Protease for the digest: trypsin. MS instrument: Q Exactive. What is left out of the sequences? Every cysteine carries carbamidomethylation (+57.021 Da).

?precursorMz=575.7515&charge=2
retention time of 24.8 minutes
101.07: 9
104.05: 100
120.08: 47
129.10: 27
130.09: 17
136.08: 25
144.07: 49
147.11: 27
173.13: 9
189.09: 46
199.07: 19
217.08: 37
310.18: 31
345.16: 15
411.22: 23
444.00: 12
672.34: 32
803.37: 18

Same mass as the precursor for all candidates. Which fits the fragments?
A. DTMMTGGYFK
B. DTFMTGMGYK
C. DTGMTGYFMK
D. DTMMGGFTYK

D = DTMMGGFTYK. Ion matches (b and y): 4 for A, 3 for B, 2 for C and 6 for D.

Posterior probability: 0.99
Interpreted peaks:
147.11	y1
310.18	y2
411.22	y3
672.34	y6
803.37	y7
217.08	b2
129.10	y1-H2O
130.09	y1-NH3
199.07	b2-H2O
189.09	a2
104.05	Imm-M
120.08	Imm-F
136.08	Imm-Y